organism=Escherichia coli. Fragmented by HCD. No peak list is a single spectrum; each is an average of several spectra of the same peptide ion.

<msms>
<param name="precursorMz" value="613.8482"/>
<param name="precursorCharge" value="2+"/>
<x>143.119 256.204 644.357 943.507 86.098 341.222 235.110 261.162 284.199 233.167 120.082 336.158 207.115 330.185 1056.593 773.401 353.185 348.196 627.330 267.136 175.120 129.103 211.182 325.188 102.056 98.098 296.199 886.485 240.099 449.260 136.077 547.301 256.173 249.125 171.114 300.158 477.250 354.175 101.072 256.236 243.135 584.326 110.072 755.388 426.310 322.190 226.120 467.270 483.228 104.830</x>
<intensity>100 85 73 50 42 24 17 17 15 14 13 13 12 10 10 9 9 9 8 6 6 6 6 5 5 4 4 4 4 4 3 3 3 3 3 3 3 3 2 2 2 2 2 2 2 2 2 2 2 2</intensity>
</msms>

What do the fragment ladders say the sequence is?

The precursor has m/z 613.8482 and charge 2+, which gives a neutral mass of 1225.682 Da.

With water plus a proton (19.018) as the starting point, the y ladder from the C-terminus reads:
y1 175.120: +156.102 = R
y2 322.190: +147.070 = F
y4 547.301: +225.111 = maybe P + Q; order not shown
y5 644.357: +97.056 = P
y6 773.401: +129.044 = E
y7 886.485: +113.084 = L/I
y8 943.507: +57.022 = G
y9 1056.593: +113.086 = L/I
Difference between MH+ and the last y ion: 170.10 = maybe A + V, or G + L/I; order not shown

b-ion ladder, read starting at the N-terminus, from a single proton (1.007):
b 171.114: +170.107 = maybe A + V, or G + L/I; order not shown
b 284.199: +113.085 = L/I
b 341.222: +57.023 = G

The steps fix (170.107 Da)LGLEP(225.111 Da)FR, where a mass stands for residues that they leave open. Read L as L or I.

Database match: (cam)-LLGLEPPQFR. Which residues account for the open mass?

Gap 170.107 -> (cam)-L (170.106)
Gap 225.111 -> PQ (225.111)
The whole peptide comes to 1225.682 Da, against 1225.682 measured.

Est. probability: 0.99
Fragment matches:
143.12	a1
256.20	a2
644.36	y5
943.51	y8
86.10	Imm-L/I
341.22	b3
284.20	b2
120.08	Imm-F
1056.59	y9
773.40	y6
627.33	y5-NH3
175.12	y1
102.06	Imm-E
886.49	y7
547.30	y4
171.11	b1
300.16	internal GLE
101.07	Imm-Q
243.14	internal LE
755.39	y6-H2O
322.19	y2
226.12	internal PQ